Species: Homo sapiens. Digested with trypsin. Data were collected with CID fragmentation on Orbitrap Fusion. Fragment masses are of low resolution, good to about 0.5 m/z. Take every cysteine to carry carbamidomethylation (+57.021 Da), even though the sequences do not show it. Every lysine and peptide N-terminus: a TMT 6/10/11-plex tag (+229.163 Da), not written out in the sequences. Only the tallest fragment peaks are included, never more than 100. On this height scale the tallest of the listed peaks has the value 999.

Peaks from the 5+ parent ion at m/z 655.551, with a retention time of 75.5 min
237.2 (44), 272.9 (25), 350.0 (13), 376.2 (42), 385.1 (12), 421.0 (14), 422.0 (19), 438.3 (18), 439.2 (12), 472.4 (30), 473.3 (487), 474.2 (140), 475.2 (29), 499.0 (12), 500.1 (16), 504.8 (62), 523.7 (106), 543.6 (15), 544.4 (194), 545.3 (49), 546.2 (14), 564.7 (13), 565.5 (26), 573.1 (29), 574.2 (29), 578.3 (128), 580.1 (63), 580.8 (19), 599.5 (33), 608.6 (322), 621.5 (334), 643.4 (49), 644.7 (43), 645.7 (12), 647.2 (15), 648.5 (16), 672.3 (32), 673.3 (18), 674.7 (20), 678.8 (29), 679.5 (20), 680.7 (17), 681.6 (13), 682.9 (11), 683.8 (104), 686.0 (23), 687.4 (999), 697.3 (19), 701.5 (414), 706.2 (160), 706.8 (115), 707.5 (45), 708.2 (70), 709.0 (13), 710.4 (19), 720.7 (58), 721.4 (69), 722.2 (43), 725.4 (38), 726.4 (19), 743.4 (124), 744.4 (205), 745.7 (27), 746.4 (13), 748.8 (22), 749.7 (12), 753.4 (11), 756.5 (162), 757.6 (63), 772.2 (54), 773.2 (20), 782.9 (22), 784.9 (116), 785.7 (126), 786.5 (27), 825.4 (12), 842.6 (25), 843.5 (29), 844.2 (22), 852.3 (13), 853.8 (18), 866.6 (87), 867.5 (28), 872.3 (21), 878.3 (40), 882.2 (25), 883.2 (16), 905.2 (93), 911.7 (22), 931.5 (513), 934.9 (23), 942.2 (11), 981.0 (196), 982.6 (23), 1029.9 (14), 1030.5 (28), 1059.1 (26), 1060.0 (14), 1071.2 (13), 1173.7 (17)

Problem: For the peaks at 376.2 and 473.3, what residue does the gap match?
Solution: The gap comes to 97.1. The residue that fits is proline (P), residue mass 97.1.

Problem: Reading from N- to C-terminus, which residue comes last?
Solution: It is lysine (K).

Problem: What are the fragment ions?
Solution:
  376.2 y1
  473.3 y2
  544.4 y3
  643.4 y4
  744.4 y5
  608.6 y9^2
  882.2 y14^2
  621.5 b9^2
  756.5 b12^2
  784.9 b13^2
  866.6 b14^2
  474.2 y2 M+1
  545.3 y3 M+1

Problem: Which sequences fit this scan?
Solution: DGHFALEELAQAGYEVVGLDWTVAPK, 0.99

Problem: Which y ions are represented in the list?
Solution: y1, y2, y3, y4, y5, y9 and y14.

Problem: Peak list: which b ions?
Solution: b9, b12, b13 and b14.

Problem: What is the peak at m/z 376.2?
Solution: The ion observed at m/z 376.2 is y1. It represents the last residue (K), charge 1+.

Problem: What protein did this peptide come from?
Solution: Uroporphyrinogen decarboxylase (UROD, P06132), residues 264 to 289.